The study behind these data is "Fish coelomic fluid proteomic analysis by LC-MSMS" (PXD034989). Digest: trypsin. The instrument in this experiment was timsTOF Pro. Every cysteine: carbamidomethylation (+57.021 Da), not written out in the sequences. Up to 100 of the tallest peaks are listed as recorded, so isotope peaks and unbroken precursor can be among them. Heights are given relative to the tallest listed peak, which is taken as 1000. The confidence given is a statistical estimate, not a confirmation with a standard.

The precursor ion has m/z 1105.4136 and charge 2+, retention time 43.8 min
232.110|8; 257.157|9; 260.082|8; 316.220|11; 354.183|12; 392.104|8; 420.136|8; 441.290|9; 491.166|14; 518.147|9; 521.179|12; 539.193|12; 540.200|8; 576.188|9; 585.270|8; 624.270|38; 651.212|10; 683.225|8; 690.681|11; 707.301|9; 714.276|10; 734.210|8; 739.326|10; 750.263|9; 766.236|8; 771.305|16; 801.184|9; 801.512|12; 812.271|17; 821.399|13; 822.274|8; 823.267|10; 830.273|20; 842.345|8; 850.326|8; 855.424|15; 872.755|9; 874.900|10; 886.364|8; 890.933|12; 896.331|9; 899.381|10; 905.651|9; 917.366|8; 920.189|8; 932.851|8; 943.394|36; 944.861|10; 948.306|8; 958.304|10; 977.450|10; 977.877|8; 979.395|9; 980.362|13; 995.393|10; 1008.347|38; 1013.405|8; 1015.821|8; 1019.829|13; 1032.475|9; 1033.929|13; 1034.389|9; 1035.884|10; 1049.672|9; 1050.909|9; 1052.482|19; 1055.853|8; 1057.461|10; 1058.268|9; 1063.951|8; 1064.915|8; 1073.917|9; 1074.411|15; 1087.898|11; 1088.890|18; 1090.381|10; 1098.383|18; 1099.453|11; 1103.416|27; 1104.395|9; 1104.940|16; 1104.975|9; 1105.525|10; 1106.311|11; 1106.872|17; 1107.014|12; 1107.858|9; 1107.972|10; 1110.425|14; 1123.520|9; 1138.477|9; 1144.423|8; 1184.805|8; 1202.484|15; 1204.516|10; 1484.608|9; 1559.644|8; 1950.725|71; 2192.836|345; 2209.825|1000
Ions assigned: 624.270: y(5) | 771.305: y(6) | 842.345: y(7) | 943.394: y(8) | 1103.416: y(9) | 1202.484: y(10) | 1559.644: y(13) | 1950.725: y(16) | 420.136: b(3) | 491.166: b(4) | 651.212: b(5) | 822.274: b(7) | 1008.347: b(8) | 707.301: y(6)-CH4SO | 1484.608: y(12)-H2O | 1090.381: b(9)-NH3 | 232.110: a(2) | 2209.825: p
Candidates:
1) CVCACGNWVCTAM(+15.99)TCTDK (prob. 0.90)
Formula: C85H136N26O31S6 | Calculated monoisotopic mass: 2208.8189 Da | Intensity explained: 53% | Cleavages seen: 11 of 17 | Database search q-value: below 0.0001